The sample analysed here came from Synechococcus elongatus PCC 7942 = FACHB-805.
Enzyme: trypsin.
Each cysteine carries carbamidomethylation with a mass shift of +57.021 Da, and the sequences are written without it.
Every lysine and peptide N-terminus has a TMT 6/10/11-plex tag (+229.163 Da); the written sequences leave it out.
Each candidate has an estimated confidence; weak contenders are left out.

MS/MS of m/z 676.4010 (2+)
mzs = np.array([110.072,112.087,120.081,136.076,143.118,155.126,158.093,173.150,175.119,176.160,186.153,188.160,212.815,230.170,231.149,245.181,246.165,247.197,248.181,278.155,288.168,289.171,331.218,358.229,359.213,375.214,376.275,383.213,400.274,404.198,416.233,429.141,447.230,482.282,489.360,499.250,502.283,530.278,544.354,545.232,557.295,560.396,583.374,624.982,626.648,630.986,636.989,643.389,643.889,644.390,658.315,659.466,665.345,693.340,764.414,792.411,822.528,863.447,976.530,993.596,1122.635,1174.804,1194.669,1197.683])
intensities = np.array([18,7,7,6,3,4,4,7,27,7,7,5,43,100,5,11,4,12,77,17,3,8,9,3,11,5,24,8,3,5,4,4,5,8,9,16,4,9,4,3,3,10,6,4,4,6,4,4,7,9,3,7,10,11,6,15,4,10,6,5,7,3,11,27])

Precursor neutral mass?
That works out to 1350.787 Da: (m/z − 1.00728) × 2.

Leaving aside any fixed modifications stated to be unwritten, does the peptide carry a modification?
None to report.

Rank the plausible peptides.
EGNYVALK (confidence 99%)

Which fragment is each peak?
intact tag = 230.170 | y1 = 376.275 | b5 = 792.411 | b1 = 359.213 | b4 = 693.340 | y3 = 560.396 | a4 = 665.345 | b6 = 863.447 | a1 = 331.218 | y2 = 489.360 | b3 = 530.278 | y4 = 659.466 | b7 = 976.530 | a5 = 764.414 | immonium Y = 136.076 | y7 = 993.596 | y5 = 822.528 | b2 = 416.233 | a3 = 502.283